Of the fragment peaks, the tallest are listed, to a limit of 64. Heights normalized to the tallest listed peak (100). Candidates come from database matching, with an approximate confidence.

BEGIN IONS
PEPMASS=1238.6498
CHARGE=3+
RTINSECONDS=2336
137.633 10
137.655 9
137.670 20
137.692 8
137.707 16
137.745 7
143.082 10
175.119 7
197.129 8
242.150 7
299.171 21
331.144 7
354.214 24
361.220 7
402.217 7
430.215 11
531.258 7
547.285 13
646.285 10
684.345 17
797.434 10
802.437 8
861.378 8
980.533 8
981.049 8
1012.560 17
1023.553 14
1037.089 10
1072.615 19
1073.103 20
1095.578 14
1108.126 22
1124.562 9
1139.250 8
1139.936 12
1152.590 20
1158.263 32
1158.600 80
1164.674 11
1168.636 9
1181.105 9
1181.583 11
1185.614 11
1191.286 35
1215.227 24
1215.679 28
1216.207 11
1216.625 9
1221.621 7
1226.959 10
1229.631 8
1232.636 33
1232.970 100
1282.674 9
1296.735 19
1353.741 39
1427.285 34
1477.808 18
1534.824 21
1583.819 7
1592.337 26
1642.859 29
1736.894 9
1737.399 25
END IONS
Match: AAVGMTDNTFNYTLAALRLSHIANGVSKLHGEVSR (99%)
Mods: none
Chemical formula: C161H261N49O50S
Theoretical neutral mass: 3712.9108 Da
Error: +4.5 ppm
Intensity explained: 71%
Precursor neutral mass: 3712.928 Da
Residues the ladder does not order: F10-N11, Y12-T13, L17-S20, G25-V26, S27-K28, G31-E32, V33-S34
Peak assignments: 175.12 y1; 361.22 y3; 547.29 y5; 684.35 y6; 797.43 y7; 1012.56 y9; 1168.64 y11; 1282.67 y12; 1353.74 y13; 802.44 y15++; 1037.09 y19++; 1072.62 y20++; 1108.13 y21++; 1164.67 y22++; 1296.74 y24++; 1427.29 y26++; 1477.81 y27++; 1534.82 y28++; 1592.34 y29++; 1642.86 y30++; 1736.89 y32++; 1158.26 y32+++; 1191.29 y33+++; 143.08 b2; 242.15 b3; 299.17 b4; 430.22 b5; 531.26 b6; 646.29 b7; 861.38 b9; 1124.56 b21++; 1181.11 b22++; 1216.63 b23++; 1583.82 y29-NH3++; 402.22 a5; 1232.64 prec-H2O+++; 1232.97 prec-NH3+++; 1158.60 y32+++ 13C; 1737.40 y32++ 13C

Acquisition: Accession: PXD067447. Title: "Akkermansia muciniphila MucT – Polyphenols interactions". The biological material was derived from Akkermansia muciniphila ATCC BAA-835. The peptides result from digestion with trypsin. Fragmentation: HCD; instrument: Orbitrap Exploris 480.